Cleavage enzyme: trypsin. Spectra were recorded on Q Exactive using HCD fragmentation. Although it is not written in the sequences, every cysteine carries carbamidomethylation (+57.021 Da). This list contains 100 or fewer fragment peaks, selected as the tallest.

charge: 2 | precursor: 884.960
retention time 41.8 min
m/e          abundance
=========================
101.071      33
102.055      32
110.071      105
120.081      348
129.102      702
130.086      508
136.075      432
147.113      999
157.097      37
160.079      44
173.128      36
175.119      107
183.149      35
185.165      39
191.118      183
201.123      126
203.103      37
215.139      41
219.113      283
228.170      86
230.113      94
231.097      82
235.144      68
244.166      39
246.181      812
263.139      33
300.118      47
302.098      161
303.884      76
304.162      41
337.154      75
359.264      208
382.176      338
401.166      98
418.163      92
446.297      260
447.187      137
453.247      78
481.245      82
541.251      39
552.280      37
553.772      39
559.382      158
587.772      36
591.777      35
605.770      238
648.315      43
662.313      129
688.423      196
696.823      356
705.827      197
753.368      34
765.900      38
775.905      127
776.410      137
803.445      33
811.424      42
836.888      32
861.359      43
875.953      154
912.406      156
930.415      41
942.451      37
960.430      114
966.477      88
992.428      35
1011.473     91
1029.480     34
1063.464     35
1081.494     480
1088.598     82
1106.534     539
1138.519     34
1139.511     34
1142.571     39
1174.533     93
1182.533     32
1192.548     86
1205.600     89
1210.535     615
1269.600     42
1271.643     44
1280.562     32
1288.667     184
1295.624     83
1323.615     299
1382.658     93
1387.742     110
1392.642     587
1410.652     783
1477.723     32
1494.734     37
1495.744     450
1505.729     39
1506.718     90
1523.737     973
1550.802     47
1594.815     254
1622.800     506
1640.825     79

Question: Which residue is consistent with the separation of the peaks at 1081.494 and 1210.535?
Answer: The spacing comes out at 129.041. That corresponds to glutamate (E), residue mass 129.043.

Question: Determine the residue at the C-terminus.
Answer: Lysine (K).

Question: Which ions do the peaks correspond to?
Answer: {"y1": 147.113, "y2": 246.181, "y3": 359.264, "y4": 446.297, "y5": 559.382, "y6": 688.423, "y7": 803.445, "y9": 1088.598, "y11": 1288.667, "y12": 1387.742, "y13": 1550.802, "y13^2": 775.905, "y14^2": 811.424, "b2": 219.113, "b3": 382.176, "b4": 481.245, "b5": 552.280, "b9": 1081.494, "b9^2": 541.251, "b10": 1210.535, "b10^2": 605.770, "b11": 1323.615, "b11^2": 662.313, "b12": 1410.652, "b12^2": 705.827, "b13": 1523.737, "b14": 1622.800, "y1-H2O": 129.102, "y1-NH3": 130.086, "y2-H2O": 228.170, "y11-NH3": 1271.643, "b12-H2O": 1392.642, "b12-H2O^2": 696.823, "b13-H2O": 1505.729, "b13-NH3": 1506.718, "b13-H2O^2": 753.368, "a2": 191.118, "a4": 453.247, "a10": 1182.533, "a11": 1295.624, "a12": 1382.658, "a13": 1495.744, "a14": 1594.815, "parent-H2O^2": 875.953, "internal LS-CO": 173.128, "internal LS": 201.123, "internal YV-CO": 235.144, "internal YV": 263.139, "immonium E": 102.055, "immonium F": 120.081, "immonium Y": 136.075, "y13^2 isotope": 776.410}

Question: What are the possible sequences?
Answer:
1. FAYVAEREDELSLVK | confident

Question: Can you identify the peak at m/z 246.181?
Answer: The ion observed at m/z 246.181 is y2. It represents the last 2 residues (VK), charge 1+.

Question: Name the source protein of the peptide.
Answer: Cytoplasmic protein NCK2 (NCK2, O43639), residues 120 to 134.